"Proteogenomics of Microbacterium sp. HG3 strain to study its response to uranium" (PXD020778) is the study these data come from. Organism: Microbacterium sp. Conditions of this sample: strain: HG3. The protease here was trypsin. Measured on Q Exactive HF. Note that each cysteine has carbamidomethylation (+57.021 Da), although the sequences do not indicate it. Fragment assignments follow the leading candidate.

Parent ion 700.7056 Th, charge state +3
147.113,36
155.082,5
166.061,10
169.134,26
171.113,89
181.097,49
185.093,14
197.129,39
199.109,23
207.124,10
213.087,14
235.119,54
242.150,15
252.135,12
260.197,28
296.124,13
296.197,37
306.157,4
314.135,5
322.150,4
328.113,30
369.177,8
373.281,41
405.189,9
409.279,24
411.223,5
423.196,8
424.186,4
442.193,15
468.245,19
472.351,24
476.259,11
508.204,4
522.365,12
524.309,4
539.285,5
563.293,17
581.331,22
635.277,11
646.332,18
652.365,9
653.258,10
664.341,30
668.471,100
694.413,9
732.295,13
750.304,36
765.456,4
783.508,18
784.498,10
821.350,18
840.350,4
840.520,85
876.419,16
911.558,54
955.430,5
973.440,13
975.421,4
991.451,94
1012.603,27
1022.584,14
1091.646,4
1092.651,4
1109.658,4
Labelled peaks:
m/z 147.113: y1
m/z 260.197: y2
m/z 373.281: y3
m/z 472.351: y4
m/z 668.471: y6
m/z 840.520: y8
m/z 911.558: y9
m/z 1012.603: y10
m/z 1109.658: y11
m/z 171.113: b2
m/z 242.150: b3
m/z 476.259: b5
m/z 563.293: b6
m/z 664.341: b7
m/z 876.419: b9
m/z 991.451: b10
m/z 1091.646: y11-H2O
m/z 646.332: b7-H2O
m/z 973.440: b10-H2O
m/z 169.134: PV-CO internal
m/z 181.097: TP-H2O internal
m/z 185.093: PD-CO internal
m/z 197.129: PV internal
m/z 199.109: TP internal
m/z 207.124: PH-CO internal
m/z 213.087: PD internal
m/z 235.119: PH internal
m/z 296.124: TPD-H2O internal
m/z 296.197: PVV internal
m/z 306.157: APH internal
m/z 314.135: TPD internal
m/z 322.150: PHS internal
m/z 328.113: PDD internal
m/z 369.177: GDPV internal
m/z 409.279: PVVL internal
m/z 411.223: DPVV internal
m/z 423.196: PHST internal
m/z 442.193: PTAGD internal
m/z 522.365: PVVLL internal
m/z 635.277: PHSTPD internal
m/z 1092.651: y11-H2O isotope
Putative peptide: GLAPHSTPDDPTAGDPVVLLK (almost certain)
Modifications: none | Mass error: +2.4 ppm | Intensity explained: 82% | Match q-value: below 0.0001 | Observed mass: 2099.095 Da | Order taken from the database: G1-L2, P4-H5, P8-D9, G14-D15, P16-V17